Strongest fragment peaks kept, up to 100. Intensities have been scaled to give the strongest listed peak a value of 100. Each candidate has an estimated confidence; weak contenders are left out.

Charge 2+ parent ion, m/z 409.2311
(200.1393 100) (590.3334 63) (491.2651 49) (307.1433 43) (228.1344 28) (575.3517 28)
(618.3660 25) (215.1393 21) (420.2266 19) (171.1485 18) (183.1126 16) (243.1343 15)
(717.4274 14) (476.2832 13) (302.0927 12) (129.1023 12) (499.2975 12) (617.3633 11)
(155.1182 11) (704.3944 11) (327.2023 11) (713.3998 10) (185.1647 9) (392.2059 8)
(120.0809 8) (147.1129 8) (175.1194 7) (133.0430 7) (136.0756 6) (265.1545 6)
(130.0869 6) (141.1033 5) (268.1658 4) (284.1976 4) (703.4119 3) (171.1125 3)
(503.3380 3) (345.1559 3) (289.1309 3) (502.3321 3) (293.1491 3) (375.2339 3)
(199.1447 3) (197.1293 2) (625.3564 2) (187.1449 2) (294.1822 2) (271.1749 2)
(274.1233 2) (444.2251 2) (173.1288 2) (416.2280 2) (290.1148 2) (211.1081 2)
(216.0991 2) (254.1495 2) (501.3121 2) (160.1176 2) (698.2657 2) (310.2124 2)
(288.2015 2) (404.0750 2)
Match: NLVALC[Carbamidomethyl]K
Probability correct: 0.90
Lower-ranked matches: none
Error: -6.2 ppm
Intensity explained: 54%
Cleavages seen: 6 of 6
Source protein: Metal ABC transporter substrate-binding protein (BSQ49_11100, A0A3Q8CEK1)
Protein's organism: Liquorilactobacillus hordei
Neutral mass: 816.448 Da
Residues the ladder does not order: none
Peak labels: 129.1023 (y1-18), 130.0869 (y1-17), 133.0430 (imm. C(cam)), 147.1129 (y1), 171.1125 (internal VA), 200.1393 (a2), 211.1081 (b2-17), 228.1344 (b2), 274.1233 (internal LC[Carbamidomethyl]), 284.1976 (internal LVA), 289.1309 (y2-18), 290.1148 (y2-17), 307.1433 (y2), 327.2023 (b3), 420.2266 (y3), 444.2251 (internal VALC[Carbamidomethyl]), 491.2651 (y4), 590.3334 (y5), 703.4119 (y6)

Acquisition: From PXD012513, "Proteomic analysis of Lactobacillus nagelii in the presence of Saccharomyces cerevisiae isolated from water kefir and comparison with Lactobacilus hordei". Recorded for this sample: organism: Liquorilactobacillus hordei; strain: TMW 1.1822; material: whole culture cells; treatment: none (single culture); time: 10 hour; medium: water kefir medium. For digestion, trypsin was used. Instrument used: Q Exactive HF. Fragmentation used: HCD.